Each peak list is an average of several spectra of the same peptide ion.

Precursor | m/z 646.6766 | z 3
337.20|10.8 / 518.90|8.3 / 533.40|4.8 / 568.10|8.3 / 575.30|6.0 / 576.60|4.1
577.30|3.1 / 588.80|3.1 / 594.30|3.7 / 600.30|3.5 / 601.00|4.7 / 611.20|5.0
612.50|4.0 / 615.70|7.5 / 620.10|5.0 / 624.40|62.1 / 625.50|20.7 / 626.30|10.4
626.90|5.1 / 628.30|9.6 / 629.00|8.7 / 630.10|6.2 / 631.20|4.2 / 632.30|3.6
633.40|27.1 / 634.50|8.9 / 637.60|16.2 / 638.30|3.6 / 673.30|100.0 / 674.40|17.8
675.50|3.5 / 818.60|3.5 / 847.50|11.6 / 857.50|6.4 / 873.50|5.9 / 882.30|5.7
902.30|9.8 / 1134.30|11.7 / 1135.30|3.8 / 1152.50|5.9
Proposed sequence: LLESQFALYSLPC[+57.0215]QLR
Certainty: strong, 90%
Explained intensity: 58% | Cleavages seen: 5 of 15 | From protein: TBC domain-containing protein C215.01 (SPBC215.01, O43048) | Residues whose order the peaks leave open: L1-A7, P12-R16
Peak assignments:
m/z 673.30: y5
m/z 624.40: b11-H2O++
m/z 633.40: b11++
m/z 674.40: y5 13C
m/z 847.50: y14-H2O++
m/z 337.20: y5++
m/z 902.30: b8
m/z 518.90: y8++
m/z 575.30: y9++
m/z 1152.50: b10
m/z 533.40: b9++

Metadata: The sample was taken from Schizosaccharomyces pombe. For these spectra the fragmentation method was CID. The fragment scans are low resolution (about ±0.5 m/z).